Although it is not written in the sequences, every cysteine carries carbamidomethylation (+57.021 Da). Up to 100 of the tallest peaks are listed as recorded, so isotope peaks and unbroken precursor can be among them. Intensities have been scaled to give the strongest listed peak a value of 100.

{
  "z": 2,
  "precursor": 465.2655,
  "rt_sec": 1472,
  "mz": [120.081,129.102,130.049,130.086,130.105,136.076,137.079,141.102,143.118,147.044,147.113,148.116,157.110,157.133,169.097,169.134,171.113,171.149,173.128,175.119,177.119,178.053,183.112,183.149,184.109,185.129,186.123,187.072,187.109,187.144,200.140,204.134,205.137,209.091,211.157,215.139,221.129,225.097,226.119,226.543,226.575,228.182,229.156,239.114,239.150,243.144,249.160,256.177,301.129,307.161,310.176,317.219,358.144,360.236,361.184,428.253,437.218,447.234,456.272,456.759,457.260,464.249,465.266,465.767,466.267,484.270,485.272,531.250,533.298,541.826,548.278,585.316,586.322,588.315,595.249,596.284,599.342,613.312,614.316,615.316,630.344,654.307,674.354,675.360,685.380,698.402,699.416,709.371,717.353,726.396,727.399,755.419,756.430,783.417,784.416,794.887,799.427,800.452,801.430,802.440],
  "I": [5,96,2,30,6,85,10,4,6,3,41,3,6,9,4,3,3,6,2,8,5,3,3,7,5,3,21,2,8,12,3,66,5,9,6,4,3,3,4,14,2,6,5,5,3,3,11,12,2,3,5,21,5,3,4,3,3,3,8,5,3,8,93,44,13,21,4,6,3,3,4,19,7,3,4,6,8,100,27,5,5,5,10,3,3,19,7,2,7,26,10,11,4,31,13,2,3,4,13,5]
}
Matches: {"RVPMELGK": "very strong"}
Mods: none
Molecular formula: C40H72N12O11S
Explained intensity: 68%
Bonds covered: 5 of 7
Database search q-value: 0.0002
Peaks accounted for: 613.312 b5 | 129.102 y1-H2O | 465.266 precursor(2+) | 204.134 y2 | 465.767 precursor(2+) iso1 | 147.113 y1 | 783.417 b7 | 130.086 y1-NH3 | 614.316 b5 iso1 | 726.396 b6 | 186.123 y2-H2O | 317.219 y3 | 484.270 b4 | 585.316 a5 | 698.402 a6 | 466.267 precursor(2+) iso2 | 784.416 b7 iso1 | 256.177 b2 | 755.419 y7-H2O | 727.399 b6 iso1 | 674.354 y6 | 456.272 a4 | 187.109 y2-NH3 | 586.322 a5 iso1 | 228.182 a2 | 130.105 y1-H2O iso1 | 596.284 b5-NH3 | 143.118 int LG-CO | 358.144 int PME | 205.137 y2 iso1 | 615.316 b5 iso2 | 485.272 b4 iso1 | 171.113 int LG | 148.116 y1 iso1 | 307.161 b5(2+) | 239.150 b2-NH3 | 428.253 y4-H2O | 675.360 y6 iso1 | 709.371 b6-NH3

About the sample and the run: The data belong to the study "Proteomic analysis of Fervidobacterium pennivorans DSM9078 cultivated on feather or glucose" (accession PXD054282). The biological material was derived from Fervidobacterium pennivorans DSM 9078. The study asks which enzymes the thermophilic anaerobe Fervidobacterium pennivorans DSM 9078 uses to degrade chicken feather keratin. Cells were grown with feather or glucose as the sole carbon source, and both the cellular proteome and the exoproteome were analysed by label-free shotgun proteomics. Recorded for this sample: strain: DSM 9078; genome: CP003260. Protein digestion was performed with trypsin. MS used: Orbitrap Exploris 480.